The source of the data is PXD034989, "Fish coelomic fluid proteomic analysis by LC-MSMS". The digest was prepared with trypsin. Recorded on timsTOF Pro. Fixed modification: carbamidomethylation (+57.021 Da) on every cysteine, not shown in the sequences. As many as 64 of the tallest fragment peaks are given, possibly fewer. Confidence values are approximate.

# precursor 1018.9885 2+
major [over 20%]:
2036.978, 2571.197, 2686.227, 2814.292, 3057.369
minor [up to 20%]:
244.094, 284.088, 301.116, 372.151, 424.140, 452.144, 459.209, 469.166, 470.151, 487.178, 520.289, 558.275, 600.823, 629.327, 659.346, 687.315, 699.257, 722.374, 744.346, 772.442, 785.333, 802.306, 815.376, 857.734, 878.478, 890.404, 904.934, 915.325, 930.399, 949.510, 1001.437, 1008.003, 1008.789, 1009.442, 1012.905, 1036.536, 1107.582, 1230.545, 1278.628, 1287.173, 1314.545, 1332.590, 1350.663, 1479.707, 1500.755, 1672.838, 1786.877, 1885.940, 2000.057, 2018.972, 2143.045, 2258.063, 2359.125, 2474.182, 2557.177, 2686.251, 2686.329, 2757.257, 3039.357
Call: VELSEEGADASAATSVTIMR (good)
Modifications: none; Chemical formula: C83H141N23O34S; Calculated monoisotopic mass: 2035.9732 Da; Precursor mass error: -5.3 ppm; Intensity explained: 13%; Bonds covered: 10 of 19; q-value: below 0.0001; Neutral mass: 2035.962 Da; Stretches of unproven order: V1-E2, L3-E5, G7-A8, T14-V16, T17-R20
Annotation:
y4: 520.289
b5: 558.275
b6: 687.315
b8: 815.376
y8: 878.478
y18++: 904.934
b9: 930.399
y9: 949.510
b10: 1001.437
y10: 1036.536
y11: 1107.582
b13: 1230.545
y14: 1350.663
y15: 1479.707
parent: 2036.978
Probably co-isolated: DQGADPDTDQEVNTAGWGSLNNLGSRPDK/3 at m/z 1019.79, with b2 244.094, b4 372.151, b5 487.178, y6 659.346, b7 699.257, b9 915.325, y14 1500.755, y16 1672.838, y17 1786.877, y18 1885.940, y20 2143.045, y21 2258.063, y22 2359.125, y24 2571.197, y25 2686.227, y26 2757.257, y27 2814.292